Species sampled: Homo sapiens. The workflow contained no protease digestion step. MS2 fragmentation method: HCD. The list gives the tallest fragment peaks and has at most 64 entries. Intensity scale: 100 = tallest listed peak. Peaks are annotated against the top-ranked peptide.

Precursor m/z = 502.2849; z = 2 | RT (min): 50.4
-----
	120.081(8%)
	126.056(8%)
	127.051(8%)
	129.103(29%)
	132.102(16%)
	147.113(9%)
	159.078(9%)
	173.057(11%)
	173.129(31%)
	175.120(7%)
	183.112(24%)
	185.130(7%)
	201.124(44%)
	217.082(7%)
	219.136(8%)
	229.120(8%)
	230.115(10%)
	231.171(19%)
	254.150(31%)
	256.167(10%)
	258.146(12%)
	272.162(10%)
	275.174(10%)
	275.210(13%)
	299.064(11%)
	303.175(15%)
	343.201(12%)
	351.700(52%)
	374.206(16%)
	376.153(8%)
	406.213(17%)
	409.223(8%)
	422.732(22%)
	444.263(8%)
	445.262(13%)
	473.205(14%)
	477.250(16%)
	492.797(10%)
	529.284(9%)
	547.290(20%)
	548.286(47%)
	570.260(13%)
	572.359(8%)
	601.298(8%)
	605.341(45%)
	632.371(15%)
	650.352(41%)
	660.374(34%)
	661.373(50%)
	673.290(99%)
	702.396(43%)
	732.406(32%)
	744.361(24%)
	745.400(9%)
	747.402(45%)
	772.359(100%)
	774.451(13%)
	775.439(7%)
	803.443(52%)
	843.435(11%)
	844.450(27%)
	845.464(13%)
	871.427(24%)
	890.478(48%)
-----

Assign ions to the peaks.
147.113  y1
275.174  y2
406.213  y3
477.250  y4
548.286  y5
661.373  y6
732.406  y7
803.443  y8
890.478  y9
201.124  b2
272.162  b3
343.201  b4
129.103  y1-H2O
258.146  y2-NH3
183.112  b2-H2O
254.150  b3-H2O
173.129  a2
230.115  internal SAA
256.167  internal AAI

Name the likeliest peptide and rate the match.
LSAAIAAMQK
Estimated confidence: 0.99

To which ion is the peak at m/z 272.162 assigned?
Assignment for m/z 272.162: b3, i.e. the first 3 residues (LSA), charge 1+.